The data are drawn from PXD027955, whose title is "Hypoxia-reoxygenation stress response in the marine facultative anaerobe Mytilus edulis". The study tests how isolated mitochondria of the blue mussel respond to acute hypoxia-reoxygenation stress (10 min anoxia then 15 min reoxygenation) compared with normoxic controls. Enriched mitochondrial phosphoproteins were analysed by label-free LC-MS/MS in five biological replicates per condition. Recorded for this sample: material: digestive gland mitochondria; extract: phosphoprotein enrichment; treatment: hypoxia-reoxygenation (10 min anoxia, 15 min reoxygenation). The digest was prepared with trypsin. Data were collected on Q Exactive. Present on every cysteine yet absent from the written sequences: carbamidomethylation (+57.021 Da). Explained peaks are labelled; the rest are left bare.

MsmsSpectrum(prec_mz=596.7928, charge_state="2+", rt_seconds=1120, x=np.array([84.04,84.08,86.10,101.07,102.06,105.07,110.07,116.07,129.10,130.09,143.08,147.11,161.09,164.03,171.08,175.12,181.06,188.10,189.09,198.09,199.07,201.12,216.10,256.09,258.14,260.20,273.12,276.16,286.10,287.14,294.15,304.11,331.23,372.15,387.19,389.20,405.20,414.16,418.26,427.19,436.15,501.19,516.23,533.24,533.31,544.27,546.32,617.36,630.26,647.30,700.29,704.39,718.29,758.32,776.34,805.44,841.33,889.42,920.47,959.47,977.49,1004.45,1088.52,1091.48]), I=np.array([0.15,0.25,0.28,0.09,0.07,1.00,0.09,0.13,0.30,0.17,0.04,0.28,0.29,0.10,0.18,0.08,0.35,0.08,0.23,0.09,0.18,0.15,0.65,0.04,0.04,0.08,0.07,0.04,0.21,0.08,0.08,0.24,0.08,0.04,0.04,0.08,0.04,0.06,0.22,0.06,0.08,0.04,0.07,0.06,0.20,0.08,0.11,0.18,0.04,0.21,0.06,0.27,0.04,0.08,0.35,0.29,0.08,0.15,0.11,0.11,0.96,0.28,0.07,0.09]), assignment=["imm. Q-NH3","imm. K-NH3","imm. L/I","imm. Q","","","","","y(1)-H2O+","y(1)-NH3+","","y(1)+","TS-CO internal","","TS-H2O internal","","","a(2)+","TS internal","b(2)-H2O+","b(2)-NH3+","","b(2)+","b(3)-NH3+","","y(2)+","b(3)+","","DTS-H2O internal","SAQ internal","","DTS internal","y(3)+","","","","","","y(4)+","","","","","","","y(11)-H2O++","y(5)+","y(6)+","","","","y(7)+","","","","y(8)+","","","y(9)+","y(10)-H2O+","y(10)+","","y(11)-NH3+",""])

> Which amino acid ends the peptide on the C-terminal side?
The residue is lysine (K).

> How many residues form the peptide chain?
Length: 12 residues.

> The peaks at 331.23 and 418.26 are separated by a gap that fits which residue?
Measured gap 87.03 versus residue mass 87.03: a match to serine (S).

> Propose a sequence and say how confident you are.
SQGDTSAQSAIK 99%

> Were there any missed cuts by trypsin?
There are none.

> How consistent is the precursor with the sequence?
That is an error of -1.8 ppm, since the calculated m/z is 596.7938.

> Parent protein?
Outer dynein arm-docking complex subunit 4 (MEDL_23342, A0A8S3RRN9), residues 467 to 478.